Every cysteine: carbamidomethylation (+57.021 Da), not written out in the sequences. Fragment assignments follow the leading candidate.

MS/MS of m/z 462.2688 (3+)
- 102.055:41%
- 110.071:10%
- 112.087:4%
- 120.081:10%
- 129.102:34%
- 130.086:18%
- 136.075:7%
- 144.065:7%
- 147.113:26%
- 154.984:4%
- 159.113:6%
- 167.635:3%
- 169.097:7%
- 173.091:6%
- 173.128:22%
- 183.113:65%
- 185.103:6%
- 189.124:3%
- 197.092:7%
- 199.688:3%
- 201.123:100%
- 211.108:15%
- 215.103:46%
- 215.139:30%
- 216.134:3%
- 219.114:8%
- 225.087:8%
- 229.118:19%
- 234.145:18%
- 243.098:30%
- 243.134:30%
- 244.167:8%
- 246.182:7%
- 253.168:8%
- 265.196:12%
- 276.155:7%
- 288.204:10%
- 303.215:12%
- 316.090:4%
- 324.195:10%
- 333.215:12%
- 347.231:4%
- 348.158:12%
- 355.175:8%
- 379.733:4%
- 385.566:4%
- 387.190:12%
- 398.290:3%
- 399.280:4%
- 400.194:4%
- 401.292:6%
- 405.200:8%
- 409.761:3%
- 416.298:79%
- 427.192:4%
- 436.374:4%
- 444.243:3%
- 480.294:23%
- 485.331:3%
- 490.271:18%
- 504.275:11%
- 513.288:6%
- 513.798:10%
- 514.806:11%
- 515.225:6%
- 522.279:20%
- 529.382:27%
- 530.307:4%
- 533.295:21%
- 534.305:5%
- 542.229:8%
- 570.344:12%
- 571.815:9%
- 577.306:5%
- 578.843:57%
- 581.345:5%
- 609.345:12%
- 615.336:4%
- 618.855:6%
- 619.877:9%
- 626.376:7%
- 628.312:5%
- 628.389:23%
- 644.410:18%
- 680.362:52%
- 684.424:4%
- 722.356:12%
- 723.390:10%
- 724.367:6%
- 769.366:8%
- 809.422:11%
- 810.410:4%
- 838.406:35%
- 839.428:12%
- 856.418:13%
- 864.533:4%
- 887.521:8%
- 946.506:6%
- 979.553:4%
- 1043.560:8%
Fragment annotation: a1 = 102.055 | Imm-R-NH3 = 112.087 | y1-H2O = 129.102 | y1-NH3 = 130.086 | y1 = 147.113 | a2 = 201.123 | b2-H2O = 211.108 | b2 = 229.118 | y4++ = 265.196 | y2 = 303.215 | b3-H2O = 324.195 | y6++ = 379.733 | y3-H2O = 398.290 | internal REN = 400.194 | y3 = 416.298 | b4-H2O = 480.294 | internal REND = 515.225 | y4 = 529.382 | y9++ = 578.843 | y5 = 644.410 | b6-NH3 = 724.367 | b7-H2O = 838.406 | b7 = 856.418
Matches:
  EVLRENDLLRK | 0.99
Molecular formula: C59H105N19O19
Monoisotopic mass: 1383.7834 Da
Error: +0.8 ppm
Backbone bonds with an ion: 7 of 10
Protein: ELKS/Rab6-interacting/CAST family member 1 (ERC1, Q8IUD2)
Precursor neutral mass: 1383.785 Da
Order taken from the database: E1-V2, L3-E5

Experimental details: The biological source of the sample is Homo sapiens. Proteolysis was carried out with trypsin. Peptide fragmentation: HCD.